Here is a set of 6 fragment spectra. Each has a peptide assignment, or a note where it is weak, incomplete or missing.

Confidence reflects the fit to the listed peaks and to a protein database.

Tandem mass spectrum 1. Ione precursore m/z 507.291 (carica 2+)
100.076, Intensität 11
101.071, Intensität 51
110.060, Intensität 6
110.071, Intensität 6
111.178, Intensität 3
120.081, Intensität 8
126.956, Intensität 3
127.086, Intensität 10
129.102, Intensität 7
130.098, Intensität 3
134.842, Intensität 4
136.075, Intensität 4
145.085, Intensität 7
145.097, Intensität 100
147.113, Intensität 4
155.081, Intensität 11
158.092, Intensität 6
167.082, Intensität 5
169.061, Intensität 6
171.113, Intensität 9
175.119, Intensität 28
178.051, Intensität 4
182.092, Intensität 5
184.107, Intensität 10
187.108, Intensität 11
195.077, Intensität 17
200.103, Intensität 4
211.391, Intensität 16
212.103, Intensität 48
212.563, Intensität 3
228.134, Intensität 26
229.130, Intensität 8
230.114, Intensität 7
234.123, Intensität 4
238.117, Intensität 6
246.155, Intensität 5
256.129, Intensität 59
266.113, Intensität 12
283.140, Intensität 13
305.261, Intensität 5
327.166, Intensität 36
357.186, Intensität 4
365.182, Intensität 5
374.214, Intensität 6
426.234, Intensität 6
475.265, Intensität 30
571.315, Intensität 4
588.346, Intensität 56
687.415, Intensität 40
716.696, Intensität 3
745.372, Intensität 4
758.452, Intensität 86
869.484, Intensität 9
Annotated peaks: 175.119 -> y1 +R, 246.155 -> y2 +A, 374.214 -> y3 +Q, 475.265 -> y4 +T, 588.346 -> y5 +I, 687.415 -> y6 +V, 758.452 -> y7 +A, 256.129 -> b2 +[+26.0157]-TQ, 327.166 -> b3 +A, 426.234 -> b4 +V, 158.092 -> y1-NH3, 229.130 -> y2-NH3, 357.186 -> y3-NH3, 571.315 -> y5-NH3, 869.484 -> y8-NH3, 238.117 -> b2-H2O, 100.076 -> a1, 228.134 -> a2, 171.113 -> AV internal, 200.103 -> QA internal, 212.103 -> TQ-H2O internal, 230.114 -> TQ internal, 101.071 -> imm Q
Ranking:
1) [+26.0157]-TQAVITQAR | fairly confident
Modified residues: an acetaldehyde adduct on the N-terminus
Monoisotopic mass: 1012.5665 Da
Cleavages seen: 7 of 8
Precursor neutral mass: 1012.567 Da

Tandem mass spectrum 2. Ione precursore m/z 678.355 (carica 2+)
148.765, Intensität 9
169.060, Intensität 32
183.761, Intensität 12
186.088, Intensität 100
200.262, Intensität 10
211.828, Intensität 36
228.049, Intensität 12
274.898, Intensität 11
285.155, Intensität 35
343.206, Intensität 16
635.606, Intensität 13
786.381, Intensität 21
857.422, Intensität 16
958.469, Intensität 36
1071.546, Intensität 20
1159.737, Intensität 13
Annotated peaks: 343.206 -> y3 +PAR, 786.381 -> y8, 857.422 -> y9 +A, 958.469 -> y10 +T, 1071.546 -> y11 +L, 186.088 -> b2 +GQ, 285.155 -> b3 +V, 169.060 -> b2-NH3
Ranking:
1) GQVLTAGSGQNPAR | fairly confident
Modified residues: none
Molecular formula: C55H94N20O20
Monoisotopic mass: 1354.6953 Da
Cleavages seen: 6 of 13
Precursor neutral mass: 1354.695 Da

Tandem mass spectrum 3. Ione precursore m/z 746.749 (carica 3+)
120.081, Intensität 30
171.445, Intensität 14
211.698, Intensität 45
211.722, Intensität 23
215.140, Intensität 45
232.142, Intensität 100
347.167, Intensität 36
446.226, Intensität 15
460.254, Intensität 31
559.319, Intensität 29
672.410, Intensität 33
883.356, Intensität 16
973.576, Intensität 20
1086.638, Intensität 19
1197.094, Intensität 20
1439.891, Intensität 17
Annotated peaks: 232.142 -> y2 +GR, 347.167 -> y3 +N[+0.9840], 460.254 -> y4 +L, 559.319 -> y5 +V, 672.410 -> y6 +L, 973.576 -> y9 +STL, 1086.638 -> y10 +L, 215.140 -> a2
Ranking:
1) EISPTSPAAAQVLSTLLVLN[+0.9840]GR | fairly confident
Modified residues: deamidation on N20
Molecular formula: C98H168N26O33
Monoisotopic mass: 2237.2267 Da
Cleavages seen: 7 of 21
Precursor neutral mass: 2237.225 Da

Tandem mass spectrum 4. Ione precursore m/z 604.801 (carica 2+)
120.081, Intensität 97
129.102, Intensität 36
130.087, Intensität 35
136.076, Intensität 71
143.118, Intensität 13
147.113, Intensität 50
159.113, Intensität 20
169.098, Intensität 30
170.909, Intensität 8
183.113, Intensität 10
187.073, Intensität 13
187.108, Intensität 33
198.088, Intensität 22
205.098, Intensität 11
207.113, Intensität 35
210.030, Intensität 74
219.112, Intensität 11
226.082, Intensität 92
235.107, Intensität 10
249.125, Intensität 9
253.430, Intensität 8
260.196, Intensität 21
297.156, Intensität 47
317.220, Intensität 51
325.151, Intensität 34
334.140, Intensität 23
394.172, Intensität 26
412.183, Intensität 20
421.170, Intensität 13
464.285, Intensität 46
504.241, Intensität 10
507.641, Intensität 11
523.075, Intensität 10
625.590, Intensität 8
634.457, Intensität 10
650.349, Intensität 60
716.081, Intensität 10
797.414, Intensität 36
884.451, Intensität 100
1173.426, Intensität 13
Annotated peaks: 147.113 -> y1 +K, 260.196 -> y2 +L, 317.220 -> y3 +G, 464.285 -> y4 +F, 650.349 -> y6 +GE, 797.414 -> y7 +F, 884.451 -> y8 +S, 226.082 -> b3 +GN[-17.0265]A, 325.151 -> b4 +V, 412.183 -> b5 +S, 129.102 -> y1-H2O, 130.087 -> y1-NH3, 394.172 -> b5-H2O, 198.088 -> a3, 297.156 -> a4, 159.113 -> VS-CO internal, 169.098 -> VS-H2O internal, 187.073 -> GE internal, 187.108 -> VS internal, 205.098 -> FG internal, 207.113 -> SF-CO internal, 235.107 -> SF internal, 334.140 -> FGE internal, 421.170 -> SFGE internal, 120.081 -> imm F
Ranking:
1) GN[-17.0265]AVSFGEFGLK | leaning
Precursor neutral mass: 1207.587 Da

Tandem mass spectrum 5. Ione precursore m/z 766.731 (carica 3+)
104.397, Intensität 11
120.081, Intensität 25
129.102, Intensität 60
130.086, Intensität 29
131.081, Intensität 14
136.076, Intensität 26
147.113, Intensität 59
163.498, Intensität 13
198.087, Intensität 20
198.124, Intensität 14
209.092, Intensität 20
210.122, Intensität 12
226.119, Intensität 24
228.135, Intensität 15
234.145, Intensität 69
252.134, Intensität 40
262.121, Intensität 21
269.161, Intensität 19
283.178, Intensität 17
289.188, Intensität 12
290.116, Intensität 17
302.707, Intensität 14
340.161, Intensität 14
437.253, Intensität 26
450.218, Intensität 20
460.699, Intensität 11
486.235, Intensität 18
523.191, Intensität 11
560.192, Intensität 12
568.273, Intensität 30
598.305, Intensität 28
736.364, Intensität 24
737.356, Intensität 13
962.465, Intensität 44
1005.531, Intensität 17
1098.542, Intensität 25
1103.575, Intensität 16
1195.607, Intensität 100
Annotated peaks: 147.113 -> y1 +K, 234.145 -> y2 +S, 450.218 -> y4 +TD, 1098.542 -> y9, 1195.607 -> y10 +P, 598.305 -> y10++, 269.161 -> b2 +[+26.0157]-NK, 437.253 -> b4 +PA, 1103.575 -> b10, 129.102 -> y1-H2O, 130.086 -> y1-NH3, 252.134 -> b2-NH3, 210.122 -> b4-H2O++, 198.124 -> PQ-CO internal, 226.119 -> PQ internal, 228.135 -> NL internal, 340.161 -> PQN internal, 486.235 -> PPYQ internal, 568.273 -> PQNLD internal, 120.081 -> imm F, 136.076 -> imm Y
Ranking:
1) [+26.0157]-NKPAPQNLDVPPYQFLTDSK | tentative
Precursor neutral mass: 2297.171 Da

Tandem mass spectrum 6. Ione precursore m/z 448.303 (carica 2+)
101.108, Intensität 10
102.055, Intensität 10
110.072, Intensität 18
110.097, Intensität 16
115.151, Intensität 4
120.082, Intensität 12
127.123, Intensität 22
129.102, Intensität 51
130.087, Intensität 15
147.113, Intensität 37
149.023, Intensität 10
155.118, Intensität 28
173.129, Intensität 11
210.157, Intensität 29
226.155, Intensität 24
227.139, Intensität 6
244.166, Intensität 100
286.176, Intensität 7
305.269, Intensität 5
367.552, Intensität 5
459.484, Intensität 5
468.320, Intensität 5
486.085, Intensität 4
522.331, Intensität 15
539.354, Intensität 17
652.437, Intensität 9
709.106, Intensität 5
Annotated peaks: 147.113 -> y1 +K, 244.166 -> y2 +P, 155.118 -> b1 +[+26.0157]-K, 468.320 -> b4 +VTL, 539.354 -> b5 +A, 652.437 -> b6 +I, 129.102 -> y1-H2O, 130.087 -> y1-NH3, 226.155 -> y2-H2O, 227.139 -> y2-NH3, 522.331 -> b5-NH3, 127.123 -> a1, 286.176 -> TLA internal, 101.108 -> imm K
Ranking:
1) [+26.0157]-KVTLAIPK | fairly confident
Modified residues: an acetaldehyde adduct on the N-terminus
Monoisotopic mass: 894.5902 Da
Cleavages seen: 5 of 7
Precursor neutral mass: 894.591 Da

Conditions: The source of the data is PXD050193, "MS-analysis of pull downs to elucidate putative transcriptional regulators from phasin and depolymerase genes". The sample was prepared from Cupriavidus necator H16. Promoter pull-down assays with crude protein extracts of a Ralstonia eutropha (Cupriavidus necator) H16-derived PHA copolymer-producing strain were used to find putative transcriptional regulators of the phasin gene phaP1 and the depolymerase genes phaZ3 and phaZ5. Extracts came from the growth phase (24 h, basal PHA) and the PHA-accumulation phase (72 h) on canola oil. The digesting enzyme was trypsin. The instrument in this experiment was Q Exactive HF. Charge deconvolution was applied to those fragments whose charge was readable.